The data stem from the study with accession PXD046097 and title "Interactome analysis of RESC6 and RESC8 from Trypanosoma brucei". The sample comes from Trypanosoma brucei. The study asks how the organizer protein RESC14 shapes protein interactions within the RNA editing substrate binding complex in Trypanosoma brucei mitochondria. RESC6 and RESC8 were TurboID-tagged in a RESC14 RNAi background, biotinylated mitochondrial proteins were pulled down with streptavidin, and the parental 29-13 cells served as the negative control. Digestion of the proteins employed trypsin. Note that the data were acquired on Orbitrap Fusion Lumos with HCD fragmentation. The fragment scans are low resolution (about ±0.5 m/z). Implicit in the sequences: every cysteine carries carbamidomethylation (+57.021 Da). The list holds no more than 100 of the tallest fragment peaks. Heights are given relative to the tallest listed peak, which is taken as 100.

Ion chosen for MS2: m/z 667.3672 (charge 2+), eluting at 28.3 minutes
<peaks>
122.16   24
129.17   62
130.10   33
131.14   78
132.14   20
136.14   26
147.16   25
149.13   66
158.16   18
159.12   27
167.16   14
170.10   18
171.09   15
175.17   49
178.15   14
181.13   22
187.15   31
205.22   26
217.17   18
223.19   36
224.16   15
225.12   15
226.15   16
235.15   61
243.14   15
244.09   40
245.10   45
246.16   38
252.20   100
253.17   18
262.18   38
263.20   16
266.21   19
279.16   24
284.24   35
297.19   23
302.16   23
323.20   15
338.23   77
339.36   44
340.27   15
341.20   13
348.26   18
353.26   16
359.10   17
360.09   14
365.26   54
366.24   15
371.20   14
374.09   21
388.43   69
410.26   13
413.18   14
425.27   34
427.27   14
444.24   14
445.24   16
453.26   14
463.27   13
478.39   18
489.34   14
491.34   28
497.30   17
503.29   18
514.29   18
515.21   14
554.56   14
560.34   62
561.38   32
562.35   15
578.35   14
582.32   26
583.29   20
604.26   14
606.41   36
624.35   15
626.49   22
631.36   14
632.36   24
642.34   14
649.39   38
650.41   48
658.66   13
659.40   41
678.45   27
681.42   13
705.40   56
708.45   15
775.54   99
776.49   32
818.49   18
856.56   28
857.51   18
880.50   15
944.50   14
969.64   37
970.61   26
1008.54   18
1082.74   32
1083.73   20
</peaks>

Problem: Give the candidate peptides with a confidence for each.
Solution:
1. NHLITLQTEHK [high, 99%]

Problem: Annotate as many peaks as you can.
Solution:
| m/z | ion |
|---|---|
| 252.20 | b2 |
| 129.17 | y1-H2O |
| 235.15 | b2-NH3 |
| 365.26 | b3 |
| 969.64 | y8 |
| 284.24 | y2 |
| 1082.74 | y9 |
| 856.56 | y7 |
| 970.61 | y8 M+1 |
| 147.16 | y1 |
| 1083.73 | y9 M+1 |
| 266.21 | y2-H2O |
| 857.51 | y7 M+1 |
| 514.29 | y4 |
| 478.39 | b4 |
| 348.26 | b3-NH3 |
| 497.30 | y4-NH3 |
| 366.24 | b3 M+1 |
| 642.34 | y5 |
| 413.18 | y3 |
| 658.66 | parent-H2O++ |

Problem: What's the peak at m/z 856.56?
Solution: The ion at m/z 856.56 is y7, corresponding to the last 7 residues (TLQTEHK), charge 1+.

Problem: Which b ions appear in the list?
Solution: b2, b3 and b4.

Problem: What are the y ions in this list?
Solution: y1, y2, y3, y4, y5, y7, y8 and y9.